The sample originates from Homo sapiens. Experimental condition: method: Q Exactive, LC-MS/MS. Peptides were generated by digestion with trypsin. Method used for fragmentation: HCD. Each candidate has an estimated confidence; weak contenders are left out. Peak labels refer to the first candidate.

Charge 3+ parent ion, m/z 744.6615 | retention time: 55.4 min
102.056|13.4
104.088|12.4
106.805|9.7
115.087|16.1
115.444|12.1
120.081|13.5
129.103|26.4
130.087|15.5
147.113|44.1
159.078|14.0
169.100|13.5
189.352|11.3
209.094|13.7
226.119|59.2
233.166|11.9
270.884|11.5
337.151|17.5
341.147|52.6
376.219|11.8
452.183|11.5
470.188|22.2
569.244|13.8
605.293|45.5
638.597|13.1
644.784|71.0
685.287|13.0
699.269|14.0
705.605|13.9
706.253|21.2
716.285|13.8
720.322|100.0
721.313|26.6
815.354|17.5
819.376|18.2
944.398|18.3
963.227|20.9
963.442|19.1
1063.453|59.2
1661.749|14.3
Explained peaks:
y1: 147.113
y3: 376.219
y6: 605.293
y7: 720.322
y10: 1063.453
y12²⁺: 644.784
b7: 716.285
b8: 815.354
b9: 944.398
y1-H2O: 129.103
y1-NH3: 130.087
a1: 102.056
a2: 159.078
PQ internal: 226.119
PQD internal: 341.147
EPQD internal: 470.188
Peptide call: EGTENQGVEPQDEVDGGDTQK - 90%
PTMs: none
Theoretical neutral mass: 2230.9462 Da
Precursor error: +7.4 ppm
Matched intensity: 63%
Backbone bonds with an ion: 8 of 20
Protein match: 1-phosphatidylinositol 3-phosphate 5-kinase (PIKFYVE, Q9Y2I7)
Protein's organism: Homo sapiens
Neutral mass: 2230.963 Da
Stretches of unproven order: E1-G7, P10-Q11, D12-V14, G16-D18, T19-Q20